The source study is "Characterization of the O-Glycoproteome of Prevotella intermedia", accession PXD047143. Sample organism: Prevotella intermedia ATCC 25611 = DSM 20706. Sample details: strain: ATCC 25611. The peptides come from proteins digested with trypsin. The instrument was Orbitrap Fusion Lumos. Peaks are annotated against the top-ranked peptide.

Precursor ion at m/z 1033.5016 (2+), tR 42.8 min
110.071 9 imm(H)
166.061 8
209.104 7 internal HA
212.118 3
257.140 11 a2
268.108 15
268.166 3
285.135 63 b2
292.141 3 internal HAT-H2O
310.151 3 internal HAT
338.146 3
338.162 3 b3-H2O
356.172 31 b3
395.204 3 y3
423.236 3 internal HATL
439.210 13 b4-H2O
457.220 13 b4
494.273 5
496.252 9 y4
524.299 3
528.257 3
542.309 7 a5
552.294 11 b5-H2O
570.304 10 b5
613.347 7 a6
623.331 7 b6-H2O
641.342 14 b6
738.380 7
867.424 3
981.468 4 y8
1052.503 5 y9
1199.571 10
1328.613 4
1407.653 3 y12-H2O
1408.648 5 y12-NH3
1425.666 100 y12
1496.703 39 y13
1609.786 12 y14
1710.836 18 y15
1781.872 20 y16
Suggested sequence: FHATLAPEFANELETYGR
Match confidence: very strong, 99%
Molecular formula: C94H136N24O29 | Calculated monoisotopic mass: 2064.9905 Da | Precursor error: -0.9 ppm | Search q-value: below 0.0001 | Source protein: Urocanate hydratase (hutU, A0A2A6EE48) | Location: 58-75 | Taxon: Prevotella intermedia | Stretches of unproven order: F1-H2, P7-F9, N11-E14, Y16-R18